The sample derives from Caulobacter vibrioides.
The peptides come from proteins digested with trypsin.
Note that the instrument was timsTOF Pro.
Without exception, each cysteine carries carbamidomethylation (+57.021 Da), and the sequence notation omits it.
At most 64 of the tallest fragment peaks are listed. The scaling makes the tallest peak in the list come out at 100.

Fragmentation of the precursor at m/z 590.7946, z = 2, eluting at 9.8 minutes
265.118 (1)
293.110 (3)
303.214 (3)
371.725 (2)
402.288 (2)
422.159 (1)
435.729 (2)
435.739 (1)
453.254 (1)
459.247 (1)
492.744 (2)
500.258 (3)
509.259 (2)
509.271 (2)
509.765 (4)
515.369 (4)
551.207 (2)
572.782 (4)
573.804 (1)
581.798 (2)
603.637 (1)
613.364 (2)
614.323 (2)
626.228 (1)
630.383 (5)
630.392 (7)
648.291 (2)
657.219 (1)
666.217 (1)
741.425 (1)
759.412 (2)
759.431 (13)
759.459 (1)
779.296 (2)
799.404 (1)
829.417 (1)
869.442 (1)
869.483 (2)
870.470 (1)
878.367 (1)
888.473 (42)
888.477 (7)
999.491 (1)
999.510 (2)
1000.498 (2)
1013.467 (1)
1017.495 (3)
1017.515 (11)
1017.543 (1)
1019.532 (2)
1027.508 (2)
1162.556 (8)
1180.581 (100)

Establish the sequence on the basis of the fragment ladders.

The precursor ion at m/z 590.7946 carries charge 2+, so its neutral mass is 1179.575 Da.

y-ion ladder, read starting at the C-terminus, from H2O plus a proton (19.018):
y2 303.214: +284.196 = a gap consistent with K + R
y3 402.288: +99.074 = V
y4 515.369: +113.081 = L/I
y5 630.392: +115.023 = D
y6 759.431: +129.039 = E
y7 888.477: +129.046 = E
y8 1017.515: +129.038 = E
What is left from the last y ion to MH+: 163.07 = Y

The b series is read from the N-terminus and starts from a proton (1.007):
b2 293.110: +292.103 = a gap consistent with E + Y
b3 422.159: +129.049 = E
b4 551.207: +129.048 = E
b5 666.217: +115.010 = D
b6 779.296: +113.079 = L/I
b7 878.367: +99.071 = V
Delta (MH+ - H2O - last b): 284.20 = a gap consistent with K + R

Sequence with mass gaps: YEEEDLV[284.196]. L = Leu or Ile.

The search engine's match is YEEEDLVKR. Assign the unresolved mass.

KR accounts for the 284.196 gap (calc. 284.196).
The whole peptide comes to 1179.577 Da, against 1179.575 measured.

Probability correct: 99%
Fragment assignments: 1180.581: parent | 759.431: y6 | 1017.515: y8 | 888.477: y7 | 630.392: y5 | 515.369: y4 | 293.110: b2 | 303.214: y2 | 500.258: y8-18^2 | 402.288: y3 | 509.259: y8^2 | 1000.498: y8-17 | 779.296: b6 | 551.207: b4 | 613.364: y5-17 | 581.798: parent-18^2 | 999.510: y8-18 | 422.159: b3 | 265.118: a2 | 435.739: y7-18^2 | 666.217: b5 | 878.367: b7 | 741.425: y6-18 | 870.470: y7-18